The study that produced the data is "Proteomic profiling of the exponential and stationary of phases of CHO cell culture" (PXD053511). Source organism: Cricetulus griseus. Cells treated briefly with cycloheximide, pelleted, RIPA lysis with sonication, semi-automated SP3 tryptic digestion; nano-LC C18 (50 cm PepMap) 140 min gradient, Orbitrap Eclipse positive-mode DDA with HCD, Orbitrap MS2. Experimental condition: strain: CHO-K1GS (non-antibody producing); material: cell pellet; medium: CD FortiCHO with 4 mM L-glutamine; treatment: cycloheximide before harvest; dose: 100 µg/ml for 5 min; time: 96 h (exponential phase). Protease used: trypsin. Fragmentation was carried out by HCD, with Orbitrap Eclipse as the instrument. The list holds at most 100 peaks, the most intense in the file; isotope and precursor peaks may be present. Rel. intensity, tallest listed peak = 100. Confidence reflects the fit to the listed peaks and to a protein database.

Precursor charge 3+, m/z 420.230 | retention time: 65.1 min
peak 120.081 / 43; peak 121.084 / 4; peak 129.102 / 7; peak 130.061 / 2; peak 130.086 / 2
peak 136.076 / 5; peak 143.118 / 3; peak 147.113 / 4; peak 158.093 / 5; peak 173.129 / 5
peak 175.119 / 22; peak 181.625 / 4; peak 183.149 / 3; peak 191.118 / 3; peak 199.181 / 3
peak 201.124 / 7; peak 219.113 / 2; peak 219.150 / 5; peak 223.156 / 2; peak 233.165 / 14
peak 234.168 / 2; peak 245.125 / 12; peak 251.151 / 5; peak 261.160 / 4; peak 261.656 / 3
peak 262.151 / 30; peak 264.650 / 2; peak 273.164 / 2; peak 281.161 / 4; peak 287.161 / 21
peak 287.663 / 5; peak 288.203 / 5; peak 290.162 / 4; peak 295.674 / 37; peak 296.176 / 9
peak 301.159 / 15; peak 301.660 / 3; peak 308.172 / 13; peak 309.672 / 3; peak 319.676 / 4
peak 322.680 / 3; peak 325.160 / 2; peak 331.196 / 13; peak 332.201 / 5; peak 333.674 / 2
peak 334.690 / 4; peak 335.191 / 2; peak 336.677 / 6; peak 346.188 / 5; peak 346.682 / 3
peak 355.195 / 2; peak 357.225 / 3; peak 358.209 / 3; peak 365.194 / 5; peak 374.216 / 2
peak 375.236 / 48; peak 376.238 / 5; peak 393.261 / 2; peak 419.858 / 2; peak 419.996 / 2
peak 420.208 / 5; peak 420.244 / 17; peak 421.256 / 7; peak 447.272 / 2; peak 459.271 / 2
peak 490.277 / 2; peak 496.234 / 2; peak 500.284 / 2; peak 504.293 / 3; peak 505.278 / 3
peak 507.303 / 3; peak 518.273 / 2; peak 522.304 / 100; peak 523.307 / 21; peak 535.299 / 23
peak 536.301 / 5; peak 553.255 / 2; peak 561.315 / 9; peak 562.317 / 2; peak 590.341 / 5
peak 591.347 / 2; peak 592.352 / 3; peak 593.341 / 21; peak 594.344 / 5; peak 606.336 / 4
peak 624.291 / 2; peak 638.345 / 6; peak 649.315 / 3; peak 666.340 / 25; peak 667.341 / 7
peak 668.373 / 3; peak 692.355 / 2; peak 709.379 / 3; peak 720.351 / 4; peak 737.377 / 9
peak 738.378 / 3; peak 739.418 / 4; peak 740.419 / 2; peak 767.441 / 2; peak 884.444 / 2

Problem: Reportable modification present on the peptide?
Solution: No, nothing to report.

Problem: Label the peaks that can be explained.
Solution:
175.119	y(1) +R
262.151	y(2) +S
375.236	y(3) +I
522.304	y(4) +F
261.656	y(4) 2+
593.341	y(5) +A
308.172	b(3) +GLH
535.299	b(5) +LN
666.340	b(6) +M
333.674	b(6) 2+
737.377	b(7) +A
884.444	b(8) +F
158.093	y(1)-NH3
245.125	y(2)-NH3
357.225	y(3)-H2O
358.209	y(3)-NH3
504.293	y(4)-H2O
505.278	y(4)-NH3
290.162	b(3)-H2O
518.273	b(5)-NH3
649.315	b(6)-NH3
325.160	b(6)-NH3 2+
720.351	b(7)-NH3
143.118	a(2)
507.303	a(5)
638.345	a(6)
709.379	a(7)
173.129	int IS-CO
191.118	int AF-CO
201.124	int IS
219.113	int AF
223.156	int LH-CO
233.165	int FI-CO
251.151	int LH
261.160	int FI
365.194	int HLN
496.234	int HLNM
120.081	immonium F
121.084	immonium F isotope
234.168	int FI-CO isotope
376.238	y(3) isotope
523.307	y(4) isotope
536.301	b(5) isotope
594.344	y(5) isotope
667.341	b(6) isotope
738.378	b(7) isotope

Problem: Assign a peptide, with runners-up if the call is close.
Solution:
  GLHLNMAFISR, probability 99%

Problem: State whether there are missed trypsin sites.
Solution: No, none.

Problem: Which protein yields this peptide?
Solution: Epoxide hydrolase (LOC100758590, A0A8C2QP60), residues 245 to 255; the same sequence is also encoded elsewhere (other genes: 1).

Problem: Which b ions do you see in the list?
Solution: b3, b5, b6, b7 and b8.

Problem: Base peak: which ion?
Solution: Ion: y(4). m/z: 522.304. Corresponds to the last 4 residues (FISR), charge 1+.